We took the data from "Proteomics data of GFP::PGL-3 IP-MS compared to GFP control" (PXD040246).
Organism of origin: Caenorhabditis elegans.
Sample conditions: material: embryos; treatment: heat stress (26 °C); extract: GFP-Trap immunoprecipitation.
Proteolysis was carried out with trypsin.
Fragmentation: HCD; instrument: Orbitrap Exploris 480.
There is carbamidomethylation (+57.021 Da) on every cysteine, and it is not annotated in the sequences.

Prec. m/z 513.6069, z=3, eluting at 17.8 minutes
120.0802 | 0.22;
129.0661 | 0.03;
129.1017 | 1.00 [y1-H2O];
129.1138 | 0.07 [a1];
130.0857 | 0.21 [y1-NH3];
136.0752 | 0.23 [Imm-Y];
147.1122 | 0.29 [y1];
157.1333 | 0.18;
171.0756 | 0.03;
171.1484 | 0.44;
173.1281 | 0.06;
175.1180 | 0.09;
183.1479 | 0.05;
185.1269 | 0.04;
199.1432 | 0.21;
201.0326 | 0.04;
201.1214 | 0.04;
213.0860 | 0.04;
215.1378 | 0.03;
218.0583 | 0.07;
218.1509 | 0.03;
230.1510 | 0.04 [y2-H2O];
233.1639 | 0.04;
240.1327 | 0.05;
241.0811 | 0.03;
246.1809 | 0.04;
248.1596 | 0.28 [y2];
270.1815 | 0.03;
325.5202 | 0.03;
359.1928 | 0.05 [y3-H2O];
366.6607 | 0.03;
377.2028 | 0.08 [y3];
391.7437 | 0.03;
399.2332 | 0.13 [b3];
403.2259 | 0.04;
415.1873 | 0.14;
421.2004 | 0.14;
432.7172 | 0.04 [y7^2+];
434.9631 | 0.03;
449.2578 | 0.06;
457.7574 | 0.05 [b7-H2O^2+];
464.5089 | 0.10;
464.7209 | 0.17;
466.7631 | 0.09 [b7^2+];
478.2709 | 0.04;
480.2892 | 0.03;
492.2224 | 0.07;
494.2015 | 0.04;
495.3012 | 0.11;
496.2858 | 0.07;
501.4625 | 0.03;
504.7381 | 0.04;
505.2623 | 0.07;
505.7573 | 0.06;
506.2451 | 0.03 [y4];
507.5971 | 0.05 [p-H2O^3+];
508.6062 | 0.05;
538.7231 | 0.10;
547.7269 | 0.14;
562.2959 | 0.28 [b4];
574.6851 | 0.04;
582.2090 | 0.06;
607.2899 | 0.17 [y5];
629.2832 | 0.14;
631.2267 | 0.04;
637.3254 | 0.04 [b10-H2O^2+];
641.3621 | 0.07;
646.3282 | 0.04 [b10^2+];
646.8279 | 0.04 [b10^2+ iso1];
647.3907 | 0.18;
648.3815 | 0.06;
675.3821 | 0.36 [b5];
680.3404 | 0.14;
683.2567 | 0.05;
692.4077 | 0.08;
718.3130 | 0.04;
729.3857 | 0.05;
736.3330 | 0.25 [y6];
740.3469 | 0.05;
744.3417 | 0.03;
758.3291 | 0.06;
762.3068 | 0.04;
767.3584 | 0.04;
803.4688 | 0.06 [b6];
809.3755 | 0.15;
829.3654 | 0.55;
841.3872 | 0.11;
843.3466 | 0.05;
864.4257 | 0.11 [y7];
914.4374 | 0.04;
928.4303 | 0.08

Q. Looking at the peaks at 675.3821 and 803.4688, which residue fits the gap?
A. The observed gap, 128.0867, agrees with the residue mass of lysine (K), 128.0950.

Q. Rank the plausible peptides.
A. RIEYLKETEETK (prob. 0.99)